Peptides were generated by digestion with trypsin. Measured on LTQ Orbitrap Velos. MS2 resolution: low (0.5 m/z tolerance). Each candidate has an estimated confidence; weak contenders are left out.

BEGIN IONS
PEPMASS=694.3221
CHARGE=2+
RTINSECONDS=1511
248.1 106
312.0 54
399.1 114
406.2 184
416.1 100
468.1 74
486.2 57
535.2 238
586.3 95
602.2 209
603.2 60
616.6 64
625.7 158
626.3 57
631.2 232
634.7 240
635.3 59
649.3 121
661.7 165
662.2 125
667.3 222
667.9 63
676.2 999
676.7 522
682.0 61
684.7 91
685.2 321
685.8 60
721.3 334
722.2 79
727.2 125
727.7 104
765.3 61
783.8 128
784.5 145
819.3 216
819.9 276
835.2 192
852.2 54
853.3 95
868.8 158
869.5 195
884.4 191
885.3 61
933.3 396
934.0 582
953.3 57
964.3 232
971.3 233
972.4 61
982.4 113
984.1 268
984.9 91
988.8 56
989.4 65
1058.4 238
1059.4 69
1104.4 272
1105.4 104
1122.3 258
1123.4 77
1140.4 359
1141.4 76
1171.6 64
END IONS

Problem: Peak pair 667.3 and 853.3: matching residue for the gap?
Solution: They sit 186.0 apart, and that matches tryptophan (W) (residue mass 186.1).

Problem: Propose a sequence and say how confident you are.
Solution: ESLSSYWESAKT
Confidence in the match: 99%

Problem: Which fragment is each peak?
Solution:
- 248.1: y2
- 406.2: y4
- 535.2: y5
- 721.3: y6
- 884.4: y7
- 971.3: y8
- 1058.4: y9
- 1171.6: y10
- 586.3: y10^2
- 667.3: b6
- 853.3: b7
- 982.4: b8
- 1140.4: b10
- 953.3: y8-H2O
- 312.0: b3-H2O
- 399.1: b4-H2O
- 486.2: b5-H2O
- 649.3: b6-H2O
- 835.2: b7-H2O
- 964.3: b8-H2O
- 1122.3: b10-H2O
- 685.2: p-H2O^2
- 722.2: y6 13C
- 885.3: y7 13C
- 972.4: y8 13C
- 1059.4: y9 13C
- 1123.4: b10-H2O 13C
- 1141.4: b10 13C